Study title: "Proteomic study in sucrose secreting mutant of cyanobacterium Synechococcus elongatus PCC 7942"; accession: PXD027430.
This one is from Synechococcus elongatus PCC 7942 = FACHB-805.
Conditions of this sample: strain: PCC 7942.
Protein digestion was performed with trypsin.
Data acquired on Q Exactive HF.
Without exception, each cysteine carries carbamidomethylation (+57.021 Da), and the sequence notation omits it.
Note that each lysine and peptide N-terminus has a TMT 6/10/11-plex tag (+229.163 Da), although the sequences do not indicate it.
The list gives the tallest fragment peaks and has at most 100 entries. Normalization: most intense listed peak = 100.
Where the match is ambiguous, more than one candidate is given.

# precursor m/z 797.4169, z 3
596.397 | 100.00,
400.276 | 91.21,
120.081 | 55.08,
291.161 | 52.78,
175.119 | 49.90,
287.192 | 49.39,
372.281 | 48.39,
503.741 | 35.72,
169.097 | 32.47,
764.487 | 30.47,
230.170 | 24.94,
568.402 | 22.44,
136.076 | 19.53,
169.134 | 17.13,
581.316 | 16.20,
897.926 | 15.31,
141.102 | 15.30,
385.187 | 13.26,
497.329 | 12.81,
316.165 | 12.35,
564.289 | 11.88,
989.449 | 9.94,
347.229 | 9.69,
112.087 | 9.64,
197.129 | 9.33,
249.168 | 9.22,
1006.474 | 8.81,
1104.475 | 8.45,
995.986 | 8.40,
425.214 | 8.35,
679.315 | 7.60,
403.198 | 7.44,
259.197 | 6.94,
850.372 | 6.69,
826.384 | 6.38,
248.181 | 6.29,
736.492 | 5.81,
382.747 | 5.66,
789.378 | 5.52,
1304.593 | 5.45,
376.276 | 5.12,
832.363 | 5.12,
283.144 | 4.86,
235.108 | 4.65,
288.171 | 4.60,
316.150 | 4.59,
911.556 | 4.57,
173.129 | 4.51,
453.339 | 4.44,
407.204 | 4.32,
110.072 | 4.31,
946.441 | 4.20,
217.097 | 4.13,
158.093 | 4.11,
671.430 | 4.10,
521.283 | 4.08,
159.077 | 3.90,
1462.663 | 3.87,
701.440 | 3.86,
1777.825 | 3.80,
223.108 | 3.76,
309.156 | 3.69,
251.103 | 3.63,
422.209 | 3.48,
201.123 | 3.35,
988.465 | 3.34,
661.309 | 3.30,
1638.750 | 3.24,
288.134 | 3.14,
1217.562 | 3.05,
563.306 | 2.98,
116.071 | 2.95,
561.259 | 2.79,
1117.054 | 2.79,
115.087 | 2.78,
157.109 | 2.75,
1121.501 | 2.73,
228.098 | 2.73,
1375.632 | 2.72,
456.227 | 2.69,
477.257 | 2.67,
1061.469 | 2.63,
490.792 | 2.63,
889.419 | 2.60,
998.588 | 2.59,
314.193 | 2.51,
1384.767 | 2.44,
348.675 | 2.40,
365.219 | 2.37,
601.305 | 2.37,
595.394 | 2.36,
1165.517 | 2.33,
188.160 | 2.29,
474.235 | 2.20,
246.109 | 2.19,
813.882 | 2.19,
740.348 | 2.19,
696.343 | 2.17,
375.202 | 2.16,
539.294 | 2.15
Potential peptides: {"GIPVPAFSASLDYFDSYRR": "99%"}
Formula: C108[13C]4H165N26[15N]O31
Order taken from the database: P5-A6, S10-L11, S16-R18
Labelled peaks: 112.087 immonium R-NH3; 120.081 immonium F; 136.076 immonium Y; 141.102 int. PA-CO; 157.109 y1-H2O; 158.093 y1-NH3; 159.077 int. SA; 169.097 int. PA; 169.134 int. PV-CO; 173.129 int. SL-CO; 175.119 y1; 197.129 int. PV; 201.123 int. SL; 217.097 int. FS-H2O; 223.108 int. SY-CO; 228.098 int. SAS-H2O; 230.170 cleaved tag; 235.108 int. FS; 246.109 int. SAS; 251.103 int. SY; 259.197 a1; 287.192 b1; 291.161 y4^2+; 314.193 y2-NH3; 316.150 int. SLD; 316.165 int. PAF; 348.675 y5^2+; 365.219 int. PVPA; 372.281 a2; 400.276 b2; 403.198 int. PAFS; 407.204 int. SYR; 422.209 y6^2+; 474.235 int. PAFSA; 477.257 y3-NH3; 497.329 b3; 503.741 y7^2+; 561.259 y8^2+; 563.306 y4-H2O; 564.289 y4-NH3; 568.402 a4; 581.316 y4; 596.397 b4; 661.309 y10^2+; 679.315 y5-NH3; 696.343 y5; 736.492 a6; 740.348 y12^2+; 764.487 b6; 813.882 y13^2+; 826.384 y6-NH3; 889.419 y15-NH3^2+; 897.926 y15^2+; 911.556 b7; 988.465 y7-H2O; 989.449 y7-NH3; 995.986 y17^2+; 998.588 b8; 1006.474 y7; 1104.475 y8-NH3; 1121.501 y8; 1217.562 y9-NH3; 1304.593 y10-NH3; 1375.632 y11-NH3; 1384.767 b12; 1462.663 y12-NH3; 1777.825 y15-NH3